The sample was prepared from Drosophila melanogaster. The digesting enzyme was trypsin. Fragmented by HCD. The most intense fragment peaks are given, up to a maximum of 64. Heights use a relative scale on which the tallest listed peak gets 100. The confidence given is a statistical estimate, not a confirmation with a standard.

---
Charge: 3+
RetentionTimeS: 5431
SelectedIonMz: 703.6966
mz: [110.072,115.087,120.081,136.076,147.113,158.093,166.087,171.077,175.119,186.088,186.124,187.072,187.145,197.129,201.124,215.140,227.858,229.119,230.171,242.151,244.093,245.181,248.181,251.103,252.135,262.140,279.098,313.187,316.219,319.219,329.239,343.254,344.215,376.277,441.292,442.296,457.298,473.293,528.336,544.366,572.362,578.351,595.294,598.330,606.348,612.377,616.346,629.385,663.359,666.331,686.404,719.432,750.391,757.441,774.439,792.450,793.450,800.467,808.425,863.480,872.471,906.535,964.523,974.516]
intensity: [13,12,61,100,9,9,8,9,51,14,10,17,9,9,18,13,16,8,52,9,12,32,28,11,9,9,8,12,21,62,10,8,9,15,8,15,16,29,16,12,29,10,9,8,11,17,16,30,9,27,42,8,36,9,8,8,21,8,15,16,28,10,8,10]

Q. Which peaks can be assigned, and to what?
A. imm. F = 120.08, y1-NH3 = 158.09, y1 = 175.12, whole tag = 230.17, b1 = 329.24, b3 = 473.29, a4 = 544.37, b4 = 572.36, y6 = 663.36, b5 = 686.40, y7 = 750.39, b6 = 757.44, y8 = 863.48, b7 = 872.47, y9 = 964.52

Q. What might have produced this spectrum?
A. [TMT6plex]-VGSVNADADSTLSGQFGVR 99%

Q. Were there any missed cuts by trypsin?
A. It has none.

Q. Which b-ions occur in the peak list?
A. b1, b3, b4, b5, b6 and b7.

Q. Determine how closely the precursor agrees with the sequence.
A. A theoretical m/z of 703.6973 puts the error at -1.0 ppm.